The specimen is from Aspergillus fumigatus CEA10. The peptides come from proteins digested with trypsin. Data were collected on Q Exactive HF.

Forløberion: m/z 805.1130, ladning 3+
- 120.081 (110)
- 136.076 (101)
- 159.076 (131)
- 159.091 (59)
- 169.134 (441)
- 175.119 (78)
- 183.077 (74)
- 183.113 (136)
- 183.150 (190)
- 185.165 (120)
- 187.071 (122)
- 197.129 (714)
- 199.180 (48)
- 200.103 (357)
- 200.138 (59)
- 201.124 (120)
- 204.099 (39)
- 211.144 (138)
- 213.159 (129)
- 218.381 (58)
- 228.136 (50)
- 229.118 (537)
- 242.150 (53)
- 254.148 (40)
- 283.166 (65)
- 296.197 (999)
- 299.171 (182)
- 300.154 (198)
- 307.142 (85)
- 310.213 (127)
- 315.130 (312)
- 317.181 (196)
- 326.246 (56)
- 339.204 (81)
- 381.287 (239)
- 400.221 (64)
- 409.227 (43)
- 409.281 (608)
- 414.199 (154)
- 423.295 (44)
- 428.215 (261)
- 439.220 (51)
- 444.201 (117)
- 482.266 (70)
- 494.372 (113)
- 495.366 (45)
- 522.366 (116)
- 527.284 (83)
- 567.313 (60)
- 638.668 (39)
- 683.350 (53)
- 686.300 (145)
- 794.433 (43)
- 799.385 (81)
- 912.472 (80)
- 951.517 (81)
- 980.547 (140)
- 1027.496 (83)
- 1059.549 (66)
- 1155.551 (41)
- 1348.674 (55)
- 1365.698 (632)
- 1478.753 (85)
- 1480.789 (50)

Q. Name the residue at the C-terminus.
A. K, that is, lysine.

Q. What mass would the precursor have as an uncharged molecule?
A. 2412.317 Da. Working: subtract the proton mass 1.00728 from the m/z, then multiply by 3.

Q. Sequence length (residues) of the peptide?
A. It has 21 residues.

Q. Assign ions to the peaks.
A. 307.142 [y2] | 444.201 [y3] | 686.300 [y5] | 799.385 [y6] | 912.472 [y7] | 1027.496 [y8] | 1155.551 [y9] | 1365.698 [y11] | 683.350 [y11++] | 1478.753 [y12] | 229.118 [b2] | 300.154 [b3] | 428.215 [b4] | 527.284 [b5] | 1348.674 [y11-NH3] | 201.124 [a2] | 400.221 [a4] | 296.197 [internal VPV] | 299.171 [internal AQV] | 315.130 [internal DAQ] | 326.246 [internal VLL] | 339.204 [internal PIQ] | 409.281 [internal PVVL] | 414.199 [internal DAQV] | 423.295 [internal VLLP] | 522.366 [internal PVVLL] | 567.313 [internal PIQDL]

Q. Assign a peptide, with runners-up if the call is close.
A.
#1 LDAQVPVVLLPIQDLLNQHC[Carbamidomethyl]K | very high

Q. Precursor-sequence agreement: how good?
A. Error -1.1 ppm vs. calculated m/z 805.1139.

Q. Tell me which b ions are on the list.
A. b2, b3, b4 and b5.

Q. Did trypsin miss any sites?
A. No missed cleavages.

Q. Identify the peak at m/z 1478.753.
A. The signal at m/z 1478.753 is annotated y12: the last 12 residues (LPIQDLLNQHCK), charge 1+.